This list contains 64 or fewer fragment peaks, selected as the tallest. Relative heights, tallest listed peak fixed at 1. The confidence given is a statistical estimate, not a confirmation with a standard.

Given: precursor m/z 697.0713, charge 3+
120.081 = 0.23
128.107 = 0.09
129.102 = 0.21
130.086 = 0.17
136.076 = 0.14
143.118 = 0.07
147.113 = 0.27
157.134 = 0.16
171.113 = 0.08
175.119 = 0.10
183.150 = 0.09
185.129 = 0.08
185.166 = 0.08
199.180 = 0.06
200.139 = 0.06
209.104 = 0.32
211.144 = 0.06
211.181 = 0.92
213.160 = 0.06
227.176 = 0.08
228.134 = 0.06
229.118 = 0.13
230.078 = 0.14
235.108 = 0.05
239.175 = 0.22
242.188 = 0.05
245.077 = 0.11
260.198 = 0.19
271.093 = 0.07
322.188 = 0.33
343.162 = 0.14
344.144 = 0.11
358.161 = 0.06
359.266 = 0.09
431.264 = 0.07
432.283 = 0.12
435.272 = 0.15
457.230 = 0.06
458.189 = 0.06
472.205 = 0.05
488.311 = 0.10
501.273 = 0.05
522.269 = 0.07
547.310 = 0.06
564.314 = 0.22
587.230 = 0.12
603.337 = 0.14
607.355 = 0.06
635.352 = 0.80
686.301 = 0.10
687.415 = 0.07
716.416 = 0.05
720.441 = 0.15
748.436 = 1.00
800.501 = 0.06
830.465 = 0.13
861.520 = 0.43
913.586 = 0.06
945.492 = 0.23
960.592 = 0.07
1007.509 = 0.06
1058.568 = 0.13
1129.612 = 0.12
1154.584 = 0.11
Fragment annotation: 748.436 b7, 635.352 b6, 861.520 b8, 322.188 b3, 209.104 b2, 147.113 y1, 945.492 y8, 564.314 b5, 129.102 y1-H2O, 260.198 y2, 130.086 y1-NH3, 157.134 AL-CO internal, 720.441 a7, 435.272 b4, 230.078 DN internal, 343.162 IDN internal, 603.337 y5, 830.465 y7, 1058.568 y9, 229.118 ID internal, 1129.612 y10, 344.144 DEV internal, 245.077 DE internal, 488.311 y4, 359.266 y3, 227.176 IL internal, 185.129 AL internal, 185.166 IV-CO internal, 171.113 VA internal, 143.118 VA-CO internal, 431.264 b8 2+, 960.592 b9, 199.180 IL-CO internal, 457.230 IDEV internal, 358.161 IDE internal, 213.160 IV internal, 228.134 NI internal, 607.355 a6, 200.139 NI-CO internal, 458.189 DNID internal, 716.416 y6, 242.188 y2-H2O, 472.205 NIDE internal
Assignment: AHILEALIVAIDNIDEVIK (prob. 0.99)
Mods: none | Molecular formula: C95H161N23O29 | Theoretical neutral mass: 2088.1831 Da | Explained intensity: 72% | Bonds covered: 17 of 18 | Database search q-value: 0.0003 | Protein: DNA gyrase subunit A (gyrA, Q73QZ8) | Species: Treponema denticola | Residues whose order the peaks leave open: A1-H2

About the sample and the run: Species: Treponema denticola ATCC 35405. The sample: strain: ATCC 35405. Proteolysis was carried out with trypsin. Instrument: Q Exactive (fragmentation by HCD).